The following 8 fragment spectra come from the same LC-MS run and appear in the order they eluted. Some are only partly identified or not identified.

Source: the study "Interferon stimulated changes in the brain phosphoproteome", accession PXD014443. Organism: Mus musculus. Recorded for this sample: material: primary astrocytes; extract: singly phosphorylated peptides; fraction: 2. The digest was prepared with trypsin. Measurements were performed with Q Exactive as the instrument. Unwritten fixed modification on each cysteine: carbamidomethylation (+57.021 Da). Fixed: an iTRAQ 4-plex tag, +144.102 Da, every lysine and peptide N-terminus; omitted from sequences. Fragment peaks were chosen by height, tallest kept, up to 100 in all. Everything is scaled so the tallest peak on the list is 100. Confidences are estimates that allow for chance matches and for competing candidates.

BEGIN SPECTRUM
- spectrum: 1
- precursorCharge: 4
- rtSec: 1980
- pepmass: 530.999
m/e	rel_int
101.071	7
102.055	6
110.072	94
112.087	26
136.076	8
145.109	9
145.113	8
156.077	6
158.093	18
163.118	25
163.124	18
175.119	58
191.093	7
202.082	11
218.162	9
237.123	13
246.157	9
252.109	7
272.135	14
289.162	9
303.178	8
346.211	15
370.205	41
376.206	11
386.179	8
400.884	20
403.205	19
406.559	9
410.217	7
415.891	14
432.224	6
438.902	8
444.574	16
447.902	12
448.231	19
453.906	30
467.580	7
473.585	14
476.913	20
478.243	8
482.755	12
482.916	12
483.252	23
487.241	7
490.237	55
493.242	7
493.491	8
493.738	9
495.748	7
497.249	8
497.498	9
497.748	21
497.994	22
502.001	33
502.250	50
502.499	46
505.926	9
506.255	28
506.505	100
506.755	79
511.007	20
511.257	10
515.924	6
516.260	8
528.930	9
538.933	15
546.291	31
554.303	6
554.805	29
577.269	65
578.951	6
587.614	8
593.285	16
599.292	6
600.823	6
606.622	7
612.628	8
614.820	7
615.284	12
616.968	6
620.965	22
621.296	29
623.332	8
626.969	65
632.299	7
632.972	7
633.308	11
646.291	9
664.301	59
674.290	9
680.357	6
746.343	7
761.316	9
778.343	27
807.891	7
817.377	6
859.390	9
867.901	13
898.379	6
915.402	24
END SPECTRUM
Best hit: TYS[Phospho]KSRDHNSSSNNR, 55%; or TYSKS[Phospho]RDHNSSSNNR, 30%; or T[Phospho]YSKSRDHNSSSNNR, 10%
Protein match: Peptidyl-prolyl cis-trans isomerase G (Ppig, A2AR02); Location: 662-676; Taxon: Mus musculus
Peak identities (first sequence):
mz,ion
110.072,H immonium
112.087,R-NH3 immonium
136.076,Y immonium
145.109,cleaved tag
158.093,y1-NH3
175.119,y1
218.162,a1
246.157,b1
272.135,y2-NH3
289.162,y2
386.179,y3-NH3
403.205,y3
478.243,b3-H3PO4
490.237,y4
506.505,p-H3PO4++++
506.755,p-H3PO4++++ iso1
515.924,y12+++
516.260,y12+++ iso1
554.805,b7-H3PO4++
577.269,y5
623.332,b8-H3PO4++
646.291,y6-H2O
664.301,y6
680.357,b9-H3PO4++
761.316,y7-NH3
778.343,y7
807.891,y13-H3PO4++
898.379,y8-NH3
915.402,y8

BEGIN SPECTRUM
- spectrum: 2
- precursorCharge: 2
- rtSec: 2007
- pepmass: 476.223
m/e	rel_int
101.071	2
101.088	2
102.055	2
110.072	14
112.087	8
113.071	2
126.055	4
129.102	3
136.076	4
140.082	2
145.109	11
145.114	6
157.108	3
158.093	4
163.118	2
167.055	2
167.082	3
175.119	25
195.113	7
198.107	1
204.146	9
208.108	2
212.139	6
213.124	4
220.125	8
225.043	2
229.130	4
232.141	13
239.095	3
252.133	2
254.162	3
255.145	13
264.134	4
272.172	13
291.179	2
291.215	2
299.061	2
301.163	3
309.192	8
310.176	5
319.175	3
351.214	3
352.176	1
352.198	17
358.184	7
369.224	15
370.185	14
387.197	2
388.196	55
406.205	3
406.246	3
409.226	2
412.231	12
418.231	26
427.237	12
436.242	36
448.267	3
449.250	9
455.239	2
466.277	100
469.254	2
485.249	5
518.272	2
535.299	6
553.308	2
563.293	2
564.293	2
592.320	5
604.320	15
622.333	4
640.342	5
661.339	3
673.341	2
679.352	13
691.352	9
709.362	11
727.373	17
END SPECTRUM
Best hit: SSS[Phospho]PPPR, 98%
Peak identities:
mz,ion
112.087,R-NH3 immonium
145.109,cleaved tag
157.108,y1-H2O
158.093,y1-NH3
175.119,y1
195.113,internal PP
204.146,a1
232.141,b1
254.162,y2-H2O
255.145,y2-NH3
272.172,y2
291.179,a2
301.163,b2-H2O
319.175,b2
351.214,y3-H2O
352.198,y3-NH3
369.224,y3
388.196,b3-H3PO4
427.237,p-H3PO4++
448.267,y4-H2O
449.250,y4-NH3
466.277,y4
485.249,b4-H3PO4
535.299,y5-H3PO4
622.333,y6-H3PO4
679.352,b6-H3PO4

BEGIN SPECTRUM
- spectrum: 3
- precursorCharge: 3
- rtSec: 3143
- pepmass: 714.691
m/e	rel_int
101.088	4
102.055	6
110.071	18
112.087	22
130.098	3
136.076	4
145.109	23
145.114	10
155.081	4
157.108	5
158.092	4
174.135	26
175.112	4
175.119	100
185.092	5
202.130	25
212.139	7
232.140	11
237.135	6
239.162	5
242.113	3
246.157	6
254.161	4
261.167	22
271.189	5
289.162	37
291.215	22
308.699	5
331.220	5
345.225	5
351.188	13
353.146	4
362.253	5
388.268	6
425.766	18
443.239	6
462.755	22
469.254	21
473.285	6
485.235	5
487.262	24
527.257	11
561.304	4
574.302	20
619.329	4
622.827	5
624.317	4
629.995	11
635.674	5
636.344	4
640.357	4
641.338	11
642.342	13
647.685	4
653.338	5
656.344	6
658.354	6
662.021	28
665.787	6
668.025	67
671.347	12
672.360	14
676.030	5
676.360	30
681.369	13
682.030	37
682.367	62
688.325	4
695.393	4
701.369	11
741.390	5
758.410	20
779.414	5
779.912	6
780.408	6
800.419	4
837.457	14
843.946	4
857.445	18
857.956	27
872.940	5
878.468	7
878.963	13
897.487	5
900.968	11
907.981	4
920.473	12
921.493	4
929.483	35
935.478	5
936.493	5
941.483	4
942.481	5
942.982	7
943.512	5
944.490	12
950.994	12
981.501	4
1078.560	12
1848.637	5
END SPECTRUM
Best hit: GSPTPSPRPGS[Phospho]PVPGSERR, 99%
Protein match: GAS2-like protein 1 (Gas2l1, Q8JZP9); Location: 296-314; Taxon: Mus musculus
Peak identities:
mz,ion
102.055,E immonium
112.087,R-NH3 immonium
145.109,cleaved tag
157.108,y1-H2O
158.092,y1-NH3
174.135,a1
175.119,y1
202.130,b1
242.113,internal PGS
261.167,a2
289.162,b2
331.220,y2
351.188,y6++
443.239,y3-NH3
462.755,b8++
469.254,b4-H2O
487.262,b4
527.257,internal PGSER
574.302,b11-H3PO4++
622.827,b12-H3PO4++
636.344,internal PTPSPR
653.338,b6-H2O
671.347,b6
672.360,b13-H3PO4++
682.030,p-H3PO4+++
682.367,p-H3PO4+++ iso1
701.369,y6
779.414,y15-H3PO4++
779.912,y15-H3PO4++ iso1
780.408,y15-H3PO4++ iso2
857.445,b17-H3PO4++
878.468,y17-H3PO4++
878.963,y17-H3PO4++ iso1
897.487,y8
935.478,b18-H3PO4++
1078.560,b10

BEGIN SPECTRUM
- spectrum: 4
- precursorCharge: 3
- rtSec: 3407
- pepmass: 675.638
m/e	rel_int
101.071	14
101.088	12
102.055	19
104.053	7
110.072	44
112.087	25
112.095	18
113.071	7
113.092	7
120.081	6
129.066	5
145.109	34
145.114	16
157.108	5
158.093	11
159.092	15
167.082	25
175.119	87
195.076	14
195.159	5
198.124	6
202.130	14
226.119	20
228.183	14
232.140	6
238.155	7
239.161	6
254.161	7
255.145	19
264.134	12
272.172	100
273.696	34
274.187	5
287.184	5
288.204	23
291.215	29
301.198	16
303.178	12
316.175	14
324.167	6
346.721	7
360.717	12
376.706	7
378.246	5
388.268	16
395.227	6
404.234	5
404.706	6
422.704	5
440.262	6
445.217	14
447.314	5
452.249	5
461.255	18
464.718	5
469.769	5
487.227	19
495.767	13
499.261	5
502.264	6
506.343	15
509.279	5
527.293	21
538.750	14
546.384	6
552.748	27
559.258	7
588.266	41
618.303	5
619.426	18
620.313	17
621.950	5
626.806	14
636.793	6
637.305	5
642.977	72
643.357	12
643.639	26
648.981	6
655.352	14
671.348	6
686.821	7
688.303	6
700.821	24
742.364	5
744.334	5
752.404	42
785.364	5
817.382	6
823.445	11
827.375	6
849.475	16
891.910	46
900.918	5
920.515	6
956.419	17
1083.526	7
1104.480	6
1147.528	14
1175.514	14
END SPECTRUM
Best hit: GNENEREMAPQSVS[Phospho]PR, 99%
Protein match: Prospero homeobox protein 1 (Prox1, P48437); Location: 186-201; Taxon: Mus musculus
Peak identities:
mz,ion
101.071,Q immonium
102.055,E immonium
104.053,M immonium
112.087,R-NH3 immonium
145.109,cleaved tag
157.108,y1-H2O
158.093,y1-NH3
175.119,y1
198.124,internal PQ-CO
202.130,b1
226.119,internal PQ
254.161,y2-H2O
255.145,y2-NH3
272.172,y2
316.175,b2
376.706,y7-H3PO4++
422.704,b6++
440.262,y4-H3PO4
445.217,b3
487.227,b7++
527.293,y5-H3PO4
552.748,b8++
559.258,b4
588.266,b9++
620.313,y11-H3PO4++
636.793,b10++
642.977,p-H3PO4+++
655.352,y6-H3PO4
688.303,b5
700.821,b11++
744.334,b12++
752.404,y7-H3PO4
785.364,b13-NH3++
823.445,y8-H3PO4
827.375,b6-NH3
956.419,b7-NH3
1083.526,y10-H3PO4
1104.480,b8
1147.528,a9
1175.514,b9

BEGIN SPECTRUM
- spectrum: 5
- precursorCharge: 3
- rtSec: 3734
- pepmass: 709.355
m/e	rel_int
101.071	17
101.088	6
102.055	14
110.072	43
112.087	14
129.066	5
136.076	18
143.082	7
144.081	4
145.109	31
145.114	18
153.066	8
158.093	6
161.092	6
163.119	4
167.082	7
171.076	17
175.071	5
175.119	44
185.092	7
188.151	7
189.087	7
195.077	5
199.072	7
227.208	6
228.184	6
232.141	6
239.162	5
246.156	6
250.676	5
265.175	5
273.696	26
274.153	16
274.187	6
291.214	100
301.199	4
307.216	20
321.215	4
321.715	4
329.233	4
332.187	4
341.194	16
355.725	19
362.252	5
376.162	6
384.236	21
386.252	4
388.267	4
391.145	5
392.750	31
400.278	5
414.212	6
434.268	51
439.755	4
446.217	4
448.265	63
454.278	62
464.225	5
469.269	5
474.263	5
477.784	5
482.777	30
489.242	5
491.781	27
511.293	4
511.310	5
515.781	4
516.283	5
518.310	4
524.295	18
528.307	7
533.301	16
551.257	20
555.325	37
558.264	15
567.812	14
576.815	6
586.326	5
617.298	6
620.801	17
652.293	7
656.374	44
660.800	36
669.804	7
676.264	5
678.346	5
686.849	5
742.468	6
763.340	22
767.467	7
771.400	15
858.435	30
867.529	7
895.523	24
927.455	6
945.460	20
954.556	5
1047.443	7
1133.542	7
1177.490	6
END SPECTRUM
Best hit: VRQLS[Phospho]GQSTSSDTTYK, 90%
Protein match: Transcription factor 20 (Tcf20, Q9EPQ8); Location: 563-578; Taxon: Mus musculus
Peak identities:
mz,ion
101.071,Q immonium
112.087,R-NH3 immonium
136.076,Y immonium
145.109,cleaved tag
161.092,internal ST-CO
171.076,internal ST-H2O
175.071,internal SS
189.087,internal ST
274.187,y1-NH3
291.214,y1
321.215,b4++
355.725,b5-H3PO4++
384.236,b6-H3PO4++
391.145,internal TSSD
400.278,b2
448.265,b7-H3PO4++
454.278,y2
464.225,y7-H2O++
491.781,b8-H3PO4++
511.310,b3-NH3
555.325,y3
558.264,y9-H2O++
656.374,y4
686.849,b12-H3PO4++
767.467,b6-H3PO4
771.400,y5
858.435,y6
895.523,b7-H3PO4
927.455,y7-H2O
945.460,y7
1133.542,y9

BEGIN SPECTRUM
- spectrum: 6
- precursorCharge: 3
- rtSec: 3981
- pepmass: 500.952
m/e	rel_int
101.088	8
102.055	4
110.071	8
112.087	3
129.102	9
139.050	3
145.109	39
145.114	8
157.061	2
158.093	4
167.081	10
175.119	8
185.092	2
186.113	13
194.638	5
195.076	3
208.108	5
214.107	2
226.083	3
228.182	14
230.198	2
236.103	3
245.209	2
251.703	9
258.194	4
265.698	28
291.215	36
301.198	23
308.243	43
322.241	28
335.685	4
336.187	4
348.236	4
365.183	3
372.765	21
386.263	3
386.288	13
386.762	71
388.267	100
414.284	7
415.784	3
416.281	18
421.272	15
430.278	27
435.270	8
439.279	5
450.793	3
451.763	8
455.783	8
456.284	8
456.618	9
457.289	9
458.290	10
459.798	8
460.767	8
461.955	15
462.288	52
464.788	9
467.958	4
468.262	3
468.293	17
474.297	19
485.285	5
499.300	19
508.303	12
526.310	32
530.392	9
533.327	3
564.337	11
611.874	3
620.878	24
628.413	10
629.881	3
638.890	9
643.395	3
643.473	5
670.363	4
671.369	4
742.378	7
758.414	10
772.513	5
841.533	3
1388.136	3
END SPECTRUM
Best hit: LKLESSS[Phospho]PK, 40%; or LKLES[Phospho]SSPK, 35%; or LKLESS[Phospho]SPK, 25%
Protein match: Telomere-associated protein RIF1 (Rif1, Q6PR54); Location: 1023-1031; Taxon: Mus musculus
Peak identities (first sequence):
mz,ion
102.055,E immonium
145.109,cleaved tag
194.638,y2++
230.198,a1
258.194,b1
265.698,b2++
291.215,y1
322.241,b3++
386.762,b4++
388.267,y2
421.272,b5-H2O++
430.278,b5++
457.289,y3-H3PO4
464.788,b6-H2O++
468.293,p-H3PO4+++
508.303,b7-H3PO4++
530.392,b2
643.473,b3
772.513,b4
841.533,b5-H2O

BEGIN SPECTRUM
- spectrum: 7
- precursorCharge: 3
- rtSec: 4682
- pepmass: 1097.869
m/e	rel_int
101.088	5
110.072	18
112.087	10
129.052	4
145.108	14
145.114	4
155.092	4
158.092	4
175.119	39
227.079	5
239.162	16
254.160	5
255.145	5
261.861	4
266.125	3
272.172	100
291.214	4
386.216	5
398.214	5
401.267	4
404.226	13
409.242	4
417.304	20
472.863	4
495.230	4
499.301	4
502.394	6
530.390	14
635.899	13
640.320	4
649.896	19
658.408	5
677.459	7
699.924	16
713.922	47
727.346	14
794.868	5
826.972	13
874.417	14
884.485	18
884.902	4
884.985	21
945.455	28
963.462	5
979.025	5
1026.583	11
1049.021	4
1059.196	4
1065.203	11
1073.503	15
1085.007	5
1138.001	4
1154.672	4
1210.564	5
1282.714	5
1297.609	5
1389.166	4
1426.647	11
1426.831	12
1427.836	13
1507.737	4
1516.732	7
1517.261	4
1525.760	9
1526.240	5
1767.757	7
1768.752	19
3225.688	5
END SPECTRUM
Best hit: KIFYGEKQPEDESHQAFSQNGS[Phospho]PR, 99%
Protein match: Membrane-associated guanylate kinase, WW and PDZ domain-containing protein 3 (Magi3, Q9EQJ9); Location: 812-835; Taxon: Mus musculus
Peak identities:
mz,ion
110.072,H immonium
112.087,R-NH3 immonium
145.108,cleaved tag
158.092,y1-NH3
175.119,y1
254.160,y2-H2O
255.145,y2-NH3
266.125,internal HQ
272.172,y2
398.214,y4-H3PO4
417.304,b1
502.394,a2
530.390,b2
640.320,y6-H3PO4
649.896,b7++
677.459,b3
713.922,b8++
727.346,y7-H3PO4
826.972,b10++
874.417,y8-H3PO4
884.485,b11++
884.985,b11++ iso1
945.455,y9-H3PO4
1026.583,b6
1065.203,p-H3PO4+++
1073.503,y10-H3PO4
1210.564,y11-H3PO4
1297.609,y12-H3PO4
1389.166,y23-H3PO4++
1426.647,y13-H3PO4
1426.831,b8
1427.836,b8 iso1
1767.757,y16-H3PO4

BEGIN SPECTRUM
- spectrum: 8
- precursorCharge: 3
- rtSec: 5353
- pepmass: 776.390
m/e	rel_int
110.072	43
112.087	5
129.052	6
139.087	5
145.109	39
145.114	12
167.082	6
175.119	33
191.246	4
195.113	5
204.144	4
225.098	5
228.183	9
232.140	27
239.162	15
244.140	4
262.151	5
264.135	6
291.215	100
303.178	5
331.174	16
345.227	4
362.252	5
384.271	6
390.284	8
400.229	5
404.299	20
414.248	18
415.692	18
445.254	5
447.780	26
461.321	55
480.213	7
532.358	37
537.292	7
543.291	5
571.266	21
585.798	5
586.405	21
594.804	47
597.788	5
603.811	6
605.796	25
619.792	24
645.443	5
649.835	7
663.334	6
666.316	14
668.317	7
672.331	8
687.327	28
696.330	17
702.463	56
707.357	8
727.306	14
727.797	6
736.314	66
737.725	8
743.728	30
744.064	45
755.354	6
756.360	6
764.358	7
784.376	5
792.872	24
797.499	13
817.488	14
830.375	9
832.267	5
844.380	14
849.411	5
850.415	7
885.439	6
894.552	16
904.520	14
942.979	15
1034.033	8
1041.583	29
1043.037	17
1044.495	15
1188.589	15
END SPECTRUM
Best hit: SLS[Phospho]EEKEDHSDGLAGLK, 98%
Protein match: Microtubule-associated serine/threonine-protein kinase 2 (Mast2, Q60592); Location: 815-831; Taxon: Mus musculus
Peak identities:
mz,ion
110.072,H immonium
145.109,cleaved tag
204.144,a1
225.098,internal HS
232.140,b1
291.215,y1
345.227,b2
404.299,y2
414.248,b3-H3PO4
461.321,y3
532.358,y4
537.292,b7-H3PO4++
543.291,b4-H3PO4
594.804,b8-H3PO4++
645.443,y5
663.334,b9-H3PO4++
672.331,b5-H3PO4
702.463,y6
743.728,p-H3PO4+++
744.064,p-H3PO4+++ iso1
764.358,b11-H3PO4++
792.872,b12-H3PO4++
817.488,y7
849.411,b13-H3PO4++
904.520,y8
942.979,y15-H3PO4++
1041.583,y9
1188.589,b8-H3PO4